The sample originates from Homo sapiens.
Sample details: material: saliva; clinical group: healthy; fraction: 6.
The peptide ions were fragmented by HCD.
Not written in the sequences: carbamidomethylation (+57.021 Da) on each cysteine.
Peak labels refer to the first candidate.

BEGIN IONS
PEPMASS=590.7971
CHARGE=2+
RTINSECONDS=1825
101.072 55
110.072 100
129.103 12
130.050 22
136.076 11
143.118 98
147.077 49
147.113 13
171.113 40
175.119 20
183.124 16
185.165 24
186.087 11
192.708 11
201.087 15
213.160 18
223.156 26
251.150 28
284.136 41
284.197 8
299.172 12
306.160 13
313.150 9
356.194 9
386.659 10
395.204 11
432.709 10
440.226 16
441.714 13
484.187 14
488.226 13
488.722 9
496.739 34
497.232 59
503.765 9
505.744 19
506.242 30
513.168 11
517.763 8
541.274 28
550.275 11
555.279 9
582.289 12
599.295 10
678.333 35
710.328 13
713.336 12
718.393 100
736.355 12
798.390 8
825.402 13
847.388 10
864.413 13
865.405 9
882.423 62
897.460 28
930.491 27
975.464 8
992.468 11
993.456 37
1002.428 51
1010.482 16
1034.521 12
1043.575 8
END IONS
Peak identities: 101.07: imm Q, 110.07: imm H, 130.05: y1-NH3, 143.12: a2, 147.08: y1, 171.11: b2, 186.09: internal QG, 284.14: y2, 299.17: b3, 356.19: b4, 395.20: internal HTGV, 432.71: y8-H2O^2, 440.23: y4, 441.71: y8^2, 496.74: y9-H2O^2, 497.23: y9-NH3^2, 505.74: y9^2, 517.76: b10^2, 541.27: y5, 555.28: y10^2, 582.29: prec-NH3^2, 678.33: y6, 798.39: b8, 825.40: y7, 864.41: y8-H2O, 882.42: y8, 897.46: b9, 992.47: y9-H2O, 993.46: y9-NH3, 1010.48: y9, 1034.52: b10
Rank 1: AVQGFHTGVHQ (near certain, 99%)
Modified residues: none | Chemical formula: C52H77N17O15 | Theoretical neutral mass: 1179.5785 Da | Share of listed intensity explained: 60% | Source protein: Suprabasin (SBSN, Q6UWP8) | Position in protein: 476-486 | Protein's organism: Homo sapiens | Neutral mass: 1179.580 Da | Residues whose order the peaks leave open: none